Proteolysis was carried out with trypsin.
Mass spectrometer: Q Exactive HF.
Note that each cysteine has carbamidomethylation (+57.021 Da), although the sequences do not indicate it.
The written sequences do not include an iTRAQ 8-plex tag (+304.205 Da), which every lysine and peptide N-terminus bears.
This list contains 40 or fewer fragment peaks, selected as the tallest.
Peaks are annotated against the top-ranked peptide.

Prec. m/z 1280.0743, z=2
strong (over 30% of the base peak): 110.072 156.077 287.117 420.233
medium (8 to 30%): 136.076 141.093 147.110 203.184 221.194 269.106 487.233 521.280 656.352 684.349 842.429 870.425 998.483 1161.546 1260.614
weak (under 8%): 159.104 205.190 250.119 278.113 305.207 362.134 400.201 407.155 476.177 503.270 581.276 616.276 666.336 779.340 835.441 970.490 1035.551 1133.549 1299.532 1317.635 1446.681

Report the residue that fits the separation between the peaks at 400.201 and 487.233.
The match is serine (S): gap 87.032, residue mass 87.032.

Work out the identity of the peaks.
mz,ion
110.07,imm H
136.08,imm Y
156.08,y1
250.12,internal YN-28
269.11,y2-18
278.11,internal YN
287.12,y2
400.20,y3
407.16,internal NYE
420.23,b1
487.23,y4
503.27,b2-18
521.28,b2
616.28,y5
656.35,a3
666.34,b3-18
684.35,b3
779.34,y6
842.43,a4
870.43,b4
970.49,a5
998.48,b5
1133.55,a6
1161.55,b6
1260.61,b7
1299.53,y11
1317.64,b8
1446.68,b9

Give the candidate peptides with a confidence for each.
DTYWQYVGEGYNYESIMH - very strong